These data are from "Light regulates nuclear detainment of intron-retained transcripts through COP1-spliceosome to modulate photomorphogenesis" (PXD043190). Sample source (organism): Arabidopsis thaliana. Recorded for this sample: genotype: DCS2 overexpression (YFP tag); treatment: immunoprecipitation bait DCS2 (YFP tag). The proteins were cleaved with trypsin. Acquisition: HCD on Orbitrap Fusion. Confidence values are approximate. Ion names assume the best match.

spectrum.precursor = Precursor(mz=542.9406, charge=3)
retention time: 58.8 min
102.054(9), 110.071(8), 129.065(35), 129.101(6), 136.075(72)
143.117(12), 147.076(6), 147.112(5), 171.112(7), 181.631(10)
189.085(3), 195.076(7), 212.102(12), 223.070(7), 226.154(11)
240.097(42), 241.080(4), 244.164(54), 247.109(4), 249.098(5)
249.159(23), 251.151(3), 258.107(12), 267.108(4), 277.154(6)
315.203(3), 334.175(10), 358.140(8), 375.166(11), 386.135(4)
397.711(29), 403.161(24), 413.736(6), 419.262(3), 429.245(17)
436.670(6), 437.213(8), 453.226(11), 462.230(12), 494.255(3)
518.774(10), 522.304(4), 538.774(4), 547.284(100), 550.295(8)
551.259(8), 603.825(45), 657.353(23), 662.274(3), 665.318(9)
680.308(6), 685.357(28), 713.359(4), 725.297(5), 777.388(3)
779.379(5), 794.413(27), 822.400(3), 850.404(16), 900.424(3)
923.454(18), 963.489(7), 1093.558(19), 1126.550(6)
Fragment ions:
147.11  y1
244.16  y2
315.20  y3
429.25  y4
657.35  y6
794.41  y7
397.71  y7++
923.45  y8
462.23  y8++
518.77  y9++
1093.56  y10
547.28  y10++
603.83  y11++
685.36  y12++
258.11  b2
129.10  y1-H2O
226.15  y2-H2O
777.39  y7-NH3
453.23  y8-H2O++
538.77  y10-NH3++
240.10  b2-H2O
241.08  b2-NH3
403.16  b3-H2O
102.05  a1
143.12  int LG-CO
171.11  int LG
249.10  int EH-H2O
249.16  int YL-CO
251.15  int HI
267.11  int EH
277.15  int YL
334.18  int YLG
437.21  int GLEH
110.07  imm(H)
136.08  imm(Y)
Proposed sequence: EQYLGLEHIDNAPK
Assignment confidence: near certain, 99%
Molecular formula: C72H111N19O24
Calculated monoisotopic mass: 1625.8049 Da
Error: -3.0 ppm
Share of listed intensity explained: 76%
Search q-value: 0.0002
Cleavage: one end was not made by the enzyme
Order taken from the database: E1-Q2, I9-D10